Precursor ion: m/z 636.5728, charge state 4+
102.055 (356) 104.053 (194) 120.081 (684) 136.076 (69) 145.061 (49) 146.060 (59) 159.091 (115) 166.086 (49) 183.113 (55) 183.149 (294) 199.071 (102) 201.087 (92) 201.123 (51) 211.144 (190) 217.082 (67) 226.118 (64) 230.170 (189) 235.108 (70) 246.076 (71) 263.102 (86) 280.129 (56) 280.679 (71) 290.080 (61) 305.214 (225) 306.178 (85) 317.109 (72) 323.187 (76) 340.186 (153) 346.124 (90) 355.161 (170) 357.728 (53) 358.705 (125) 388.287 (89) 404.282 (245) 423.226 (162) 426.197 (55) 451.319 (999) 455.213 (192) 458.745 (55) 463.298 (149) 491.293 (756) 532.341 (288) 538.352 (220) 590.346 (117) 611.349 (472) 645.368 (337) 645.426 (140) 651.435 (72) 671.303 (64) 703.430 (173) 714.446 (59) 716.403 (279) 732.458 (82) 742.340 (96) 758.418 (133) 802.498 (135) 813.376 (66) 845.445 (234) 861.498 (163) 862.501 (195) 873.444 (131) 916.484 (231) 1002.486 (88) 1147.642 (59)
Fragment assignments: 451.32 y1, 611.35 y2, 306.18 y2++, 758.42 y3, 873.44 y4, 1002.49 y5, 491.29 b1, 645.37 b3, 716.40 b4, 845.45 b5, 916.48 b6, 463.30 a1, 145.06 int. GS, 183.15 int. PL-CO, 201.09 int. AE, 211.14 int. PL, 226.12 int. PGA, 235.11 int. DF-CO, 263.10 int. DF, 317.11 int. GSGD, 340.19 int. PLE, 355.16 int. PGAE, 426.20 int. PGAEA, 455.21 int. DPLE, 102.06 E immonium, 120.08 F immonium, 159.09 W immonium, 305.21 tag ion
Putative peptide: [TMTpro]-WPGAEAVGSGDPLEDFC[Carbamidomethyl]K[TMTpro]
ID confidence: very strong
Chemical formula: C101[13C]14H173N23[15N]4O35S; Theoretical neutral mass: 2542.2659 Da; Share of listed intensity explained: 63%; Bond coverage: 10 of 17; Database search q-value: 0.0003; Measured neutral mass: 2542.262 Da; Stretches of unproven order: P2-G3, V7-L13

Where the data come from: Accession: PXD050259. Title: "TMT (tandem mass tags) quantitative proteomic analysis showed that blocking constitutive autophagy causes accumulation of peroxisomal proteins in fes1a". Taxonomy: Arabidopsis thaliana. Sample details: material: seedlings; medium: MS solid medium. The peptides come from proteins digested with trypsin. Fragmentation: HCD; instrument: Q Exactive HF.